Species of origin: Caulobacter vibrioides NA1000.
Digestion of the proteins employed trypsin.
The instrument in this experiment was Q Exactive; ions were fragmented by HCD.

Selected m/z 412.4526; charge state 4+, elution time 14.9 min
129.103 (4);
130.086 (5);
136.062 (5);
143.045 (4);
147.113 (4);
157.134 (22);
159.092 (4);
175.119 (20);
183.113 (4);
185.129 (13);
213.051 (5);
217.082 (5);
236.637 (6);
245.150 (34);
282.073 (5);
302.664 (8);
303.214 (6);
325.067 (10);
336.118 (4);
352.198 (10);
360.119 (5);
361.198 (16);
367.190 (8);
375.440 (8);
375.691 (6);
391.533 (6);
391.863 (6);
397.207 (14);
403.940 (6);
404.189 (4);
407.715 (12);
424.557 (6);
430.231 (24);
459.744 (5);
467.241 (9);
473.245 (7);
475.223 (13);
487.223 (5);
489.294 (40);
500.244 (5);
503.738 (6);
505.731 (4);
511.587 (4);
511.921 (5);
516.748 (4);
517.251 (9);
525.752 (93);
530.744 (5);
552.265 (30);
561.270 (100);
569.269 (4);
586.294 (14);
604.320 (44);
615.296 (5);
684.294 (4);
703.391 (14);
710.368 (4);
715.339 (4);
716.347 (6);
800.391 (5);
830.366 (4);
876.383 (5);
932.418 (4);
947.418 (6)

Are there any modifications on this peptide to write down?
No.

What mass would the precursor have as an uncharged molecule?
The calculation (m/z − 1.00728) × 4 returns 1645.781 Da.

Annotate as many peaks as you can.
y1 +K = 147.113 | y2 +R = 303.214 | y3 +W = 489.294 | y3++ = 245.150 | y4 +D = 604.320 | y4++ = 302.664 | y5 +V = 703.391 | y5++ = 352.198 | y7++ +SQ = 459.744 | y8++ +D = 517.251 | y9+++ +R = 397.207 | y10+++ +V = 430.231 | y11+++ +E = 473.245 | y12+++ +D = 511.587 | y1-H2O = 129.103 | y1-NH3 = 130.086 | y3-NH3++ = 236.637 | y6-NH3++ = 407.715 | b2-NH3 = 213.051 | internal RDSQ = 487.223 | internal DEVR = 500.244 | imm W = 159.092 | y12+++ isotope = 511.921

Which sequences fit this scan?
* NDEVRDSQVDWRK: confident

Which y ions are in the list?
y1, y2, y3, y4, y5, y7, y8, y9, y10, y11 and y12.

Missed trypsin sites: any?
2 missed, following R5 and R12.

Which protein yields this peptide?
TonB-dependent outer membrane receptor ChvT (chvT, A0A0H3CCA6), residues 226 to 238.